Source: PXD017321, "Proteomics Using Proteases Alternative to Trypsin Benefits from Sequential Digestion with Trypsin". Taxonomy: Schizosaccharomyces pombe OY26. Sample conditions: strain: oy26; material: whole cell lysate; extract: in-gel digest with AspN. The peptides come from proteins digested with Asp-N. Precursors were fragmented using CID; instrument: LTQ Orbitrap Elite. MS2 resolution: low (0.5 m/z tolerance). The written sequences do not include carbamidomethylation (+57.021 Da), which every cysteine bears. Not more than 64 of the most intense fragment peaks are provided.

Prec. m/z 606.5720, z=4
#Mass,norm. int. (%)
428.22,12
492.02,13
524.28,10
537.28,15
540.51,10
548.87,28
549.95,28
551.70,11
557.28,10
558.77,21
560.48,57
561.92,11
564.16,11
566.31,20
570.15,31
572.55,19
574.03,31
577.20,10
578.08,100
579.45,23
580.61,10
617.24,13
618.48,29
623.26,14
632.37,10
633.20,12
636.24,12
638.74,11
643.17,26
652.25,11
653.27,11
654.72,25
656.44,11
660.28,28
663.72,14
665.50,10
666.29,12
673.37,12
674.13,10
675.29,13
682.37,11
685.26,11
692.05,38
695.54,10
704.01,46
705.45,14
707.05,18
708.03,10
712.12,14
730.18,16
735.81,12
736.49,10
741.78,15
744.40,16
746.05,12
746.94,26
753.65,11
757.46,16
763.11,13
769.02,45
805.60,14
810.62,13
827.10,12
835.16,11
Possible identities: {"DAKLEQENLFHAQGAKPQKAVT": 0.99}
PTMs: none
Error: -0.7 ppm
Share of listed intensity explained: 18%
Protein match: Transcription elongation factor S-II (tfs1, P49373)
Location: 229-250
Measured neutral mass: 2422.259 Da
Explained peaks:
mz,ion
704.01,y19+++
769.02,b21+++
692.05,y13++
618.48,y12++
805.60,y15++
827.10,b15++
428.22,b4+
685.26,b6+
557.28,b5+